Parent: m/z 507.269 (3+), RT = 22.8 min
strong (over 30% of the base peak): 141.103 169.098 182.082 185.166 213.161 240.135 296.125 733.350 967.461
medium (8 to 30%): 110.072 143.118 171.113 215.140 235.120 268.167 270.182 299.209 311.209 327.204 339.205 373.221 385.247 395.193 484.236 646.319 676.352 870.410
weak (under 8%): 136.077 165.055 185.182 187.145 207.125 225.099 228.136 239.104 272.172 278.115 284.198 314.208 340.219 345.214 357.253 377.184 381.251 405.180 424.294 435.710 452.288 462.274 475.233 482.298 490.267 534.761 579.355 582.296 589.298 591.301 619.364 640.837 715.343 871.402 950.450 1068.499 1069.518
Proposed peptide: APAVLTPHSGSETPR, 0.99
Calculated mass: 1518.7791 Da | Protein match: Paired box protein Pax-4 (PAX4, O43316) | Organism: Homo sapiens | Measured neutral mass: 1518.785 Da | Stretches of unproven order: A1-P2, S11-E12, P14-R15
Peak identities: imm H (110.072), a2+ (141.103), internal AV-CO (143.118), b2+ (169.098), internal AV (171.113), internal VL-CO (185.166), internal LT-CO (187.145), internal PH-CO (207.125), internal VL (213.161), internal LT (215.140), internal HS (225.099), internal PH (235.120), b3+ (240.135), internal PAV (268.167), y2+ (272.172), internal AVL (284.198), a4+ (311.209), internal VLT (314.208), b4+ (339.205), y3+ (373.221), internal PAVL (381.251), internal AVLT (385.247), a5+ (424.294), y8++ (435.710), b5+ (452.288), y9-H2O++ (475.233), internal PAVLT (482.298), y9++ (484.236), y10++ (534.761), internal PAVLTP (579.355), y11-H2O++ (582.296), y5+ (589.298), y11++ (591.301), y12++ (640.837), y6+ (646.319), y13++ (676.352), y7-H2O+ (715.343), y7+ (733.350), y8+ (870.410), y9+ (967.461)

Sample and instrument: organism=Homo sapiens. Which fragmentation method? HCD.